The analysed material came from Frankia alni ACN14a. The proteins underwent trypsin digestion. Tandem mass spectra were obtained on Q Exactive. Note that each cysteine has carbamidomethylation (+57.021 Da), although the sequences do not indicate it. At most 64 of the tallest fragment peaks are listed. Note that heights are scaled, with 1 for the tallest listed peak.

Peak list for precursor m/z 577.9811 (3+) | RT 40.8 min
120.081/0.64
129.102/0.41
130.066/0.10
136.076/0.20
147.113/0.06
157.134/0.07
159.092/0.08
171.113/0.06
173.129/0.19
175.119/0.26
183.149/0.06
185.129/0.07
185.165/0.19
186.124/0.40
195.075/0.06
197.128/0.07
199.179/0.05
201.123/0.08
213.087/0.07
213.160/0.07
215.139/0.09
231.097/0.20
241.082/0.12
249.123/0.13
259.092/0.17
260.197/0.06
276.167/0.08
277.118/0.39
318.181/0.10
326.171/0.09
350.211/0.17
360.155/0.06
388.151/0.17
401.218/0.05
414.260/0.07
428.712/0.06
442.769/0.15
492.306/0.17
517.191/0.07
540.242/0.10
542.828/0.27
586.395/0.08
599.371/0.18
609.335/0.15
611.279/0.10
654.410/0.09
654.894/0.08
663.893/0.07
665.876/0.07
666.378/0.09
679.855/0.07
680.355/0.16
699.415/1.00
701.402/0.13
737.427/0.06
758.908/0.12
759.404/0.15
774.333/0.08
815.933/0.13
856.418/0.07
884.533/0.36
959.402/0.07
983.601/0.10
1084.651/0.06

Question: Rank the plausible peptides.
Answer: EEFELTVGKPQVVTR - 0.99

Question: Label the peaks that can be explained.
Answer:
120.081	imm F
173.129	internal-TV-CO
175.119	y1
186.124	internal-GK
197.128	internal-LT-H2O
201.123	internal-TV
215.139	internal-LT
231.097	a2
241.082	b2-H2O
249.123	internal-EF-CO
259.092	b2
276.167	y2
277.118	internal-EF
350.211	y6^2
388.151	b3-H2O
414.260	y7^2
442.769	y8^2
492.306	y9^2
517.191	b4-H2O
542.828	y10^2
599.371	y11^2
663.893	y12^2
699.415	y6
737.427	y13^2
884.533	y8
983.601	y9
1084.651	y10

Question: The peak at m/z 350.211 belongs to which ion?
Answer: m/z: 350.211 | Ion: y6^2 | Description: the last 6 residues (PQVVTR), charge 2+

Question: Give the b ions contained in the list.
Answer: b2.

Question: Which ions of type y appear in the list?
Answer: y1, y2, y6, y7, y8, y9, y10, y11, y12 and y13.

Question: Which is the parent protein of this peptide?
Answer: Large ribosomal subunit assembly factor BipA (typA, Q0RCR8), residues 383 to 397.